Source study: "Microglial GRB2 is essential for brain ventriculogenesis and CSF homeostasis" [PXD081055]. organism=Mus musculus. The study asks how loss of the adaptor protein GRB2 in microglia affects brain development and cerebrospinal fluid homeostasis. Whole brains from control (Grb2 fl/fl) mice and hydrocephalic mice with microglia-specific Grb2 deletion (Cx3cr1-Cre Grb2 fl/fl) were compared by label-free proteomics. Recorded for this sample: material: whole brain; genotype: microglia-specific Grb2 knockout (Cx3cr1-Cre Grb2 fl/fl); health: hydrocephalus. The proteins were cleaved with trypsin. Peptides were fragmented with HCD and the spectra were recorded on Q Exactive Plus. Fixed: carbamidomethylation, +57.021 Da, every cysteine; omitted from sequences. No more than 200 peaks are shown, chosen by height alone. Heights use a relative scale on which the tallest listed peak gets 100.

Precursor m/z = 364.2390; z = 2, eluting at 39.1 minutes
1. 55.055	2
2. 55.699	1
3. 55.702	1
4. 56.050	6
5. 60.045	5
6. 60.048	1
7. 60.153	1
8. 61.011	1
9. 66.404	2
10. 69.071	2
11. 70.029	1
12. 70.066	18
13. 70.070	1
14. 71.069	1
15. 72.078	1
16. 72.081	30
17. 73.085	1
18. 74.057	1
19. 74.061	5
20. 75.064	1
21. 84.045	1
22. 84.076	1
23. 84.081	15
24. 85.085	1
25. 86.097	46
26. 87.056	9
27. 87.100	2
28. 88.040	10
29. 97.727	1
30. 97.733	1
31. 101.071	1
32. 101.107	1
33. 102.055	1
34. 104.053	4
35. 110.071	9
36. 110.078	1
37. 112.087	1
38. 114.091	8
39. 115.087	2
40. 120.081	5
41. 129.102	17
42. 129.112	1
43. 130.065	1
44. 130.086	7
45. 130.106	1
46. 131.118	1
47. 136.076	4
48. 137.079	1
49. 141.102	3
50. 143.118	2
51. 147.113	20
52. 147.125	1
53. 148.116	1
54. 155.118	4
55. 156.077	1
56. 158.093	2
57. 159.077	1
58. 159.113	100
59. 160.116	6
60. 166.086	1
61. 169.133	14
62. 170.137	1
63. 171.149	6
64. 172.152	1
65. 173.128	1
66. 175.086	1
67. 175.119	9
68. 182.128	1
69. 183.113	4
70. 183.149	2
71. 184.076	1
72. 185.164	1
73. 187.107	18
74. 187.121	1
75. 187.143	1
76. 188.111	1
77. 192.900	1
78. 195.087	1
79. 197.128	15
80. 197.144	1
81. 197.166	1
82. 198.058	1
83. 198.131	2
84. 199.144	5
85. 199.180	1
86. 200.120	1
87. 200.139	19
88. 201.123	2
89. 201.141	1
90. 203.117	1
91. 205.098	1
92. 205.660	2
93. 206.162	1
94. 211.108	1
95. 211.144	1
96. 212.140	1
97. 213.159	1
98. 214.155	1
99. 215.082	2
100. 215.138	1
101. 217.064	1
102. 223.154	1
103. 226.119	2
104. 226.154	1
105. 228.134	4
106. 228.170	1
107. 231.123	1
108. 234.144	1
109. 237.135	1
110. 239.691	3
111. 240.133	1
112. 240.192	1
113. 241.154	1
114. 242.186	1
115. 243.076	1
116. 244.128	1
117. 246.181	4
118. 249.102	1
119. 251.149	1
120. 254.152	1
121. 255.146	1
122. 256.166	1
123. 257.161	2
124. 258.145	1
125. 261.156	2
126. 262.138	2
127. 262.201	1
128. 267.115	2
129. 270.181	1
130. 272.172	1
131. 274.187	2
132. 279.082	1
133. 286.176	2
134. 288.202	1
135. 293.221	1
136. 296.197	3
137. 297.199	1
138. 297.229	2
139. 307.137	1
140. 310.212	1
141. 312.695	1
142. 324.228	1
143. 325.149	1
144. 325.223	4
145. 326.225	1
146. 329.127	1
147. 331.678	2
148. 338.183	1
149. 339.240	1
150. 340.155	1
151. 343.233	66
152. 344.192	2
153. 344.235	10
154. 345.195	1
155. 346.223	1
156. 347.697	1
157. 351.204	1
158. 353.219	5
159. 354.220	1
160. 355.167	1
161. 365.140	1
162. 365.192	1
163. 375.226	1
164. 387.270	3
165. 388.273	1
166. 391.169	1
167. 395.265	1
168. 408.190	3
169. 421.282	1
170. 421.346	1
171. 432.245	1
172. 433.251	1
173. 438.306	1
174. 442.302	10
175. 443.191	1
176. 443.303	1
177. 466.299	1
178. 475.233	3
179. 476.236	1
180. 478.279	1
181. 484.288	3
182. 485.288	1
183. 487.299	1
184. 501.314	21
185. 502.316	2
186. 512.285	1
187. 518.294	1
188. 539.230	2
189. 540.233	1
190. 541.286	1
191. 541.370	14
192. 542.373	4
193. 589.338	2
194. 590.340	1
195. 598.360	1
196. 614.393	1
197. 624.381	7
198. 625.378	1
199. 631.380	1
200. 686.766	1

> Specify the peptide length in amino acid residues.
7 residues in total.

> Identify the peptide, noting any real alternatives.
1. SVVVPVK (secure)

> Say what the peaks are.
| m/z | ion |
|---|---|
| 60.045 | a1 |
| 70.066 | imm. P |
| 71.069 | imm. P isotope |
| 72.081 | imm. V |
| 73.085 | imm. V isotope |
| 84.081 | imm. K-NH3 |
| 85.085 | imm. K-NH3 isotope |
| 101.107 | imm. K |
| 129.102 | y1-H2O |
| 130.086 | y1-NH3 |
| 147.113 | y1 |
| 148.116 | y1 isotope |
| 159.113 | a2 |
| 160.116 | a2 isotope |
| 169.133 | int VP-CO |
| 170.137 | int VP-CO isotope |
| 171.149 | int VV-CO |
| 172.152 | int VV-CO isotope |
| 187.107 | b2 |
| 188.111 | b2 isotope |
| 197.128 | int VP |
| 199.144 | int VV |
| 228.170 | y2-H2O |
| 246.181 | y2 |
| 286.176 | b3 |
| 296.197 | int VVP |
| 297.199 | int VVP isotope |
| 325.223 | y3-H2O |
| 326.225 | y3-H2O isotope |
| 343.233 | y3 |
| 344.235 | y3 isotope |
| 395.265 | int VVVP |
| 442.302 | y4 |
| 443.303 | y4 isotope |
| 541.370 | y5 |
| 542.373 | y5 isotope |

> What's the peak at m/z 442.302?
At m/z 442.302 the ion is y4, which denotes the last 4 residues (VPVK), charge 1+.

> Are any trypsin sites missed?
No site was missed.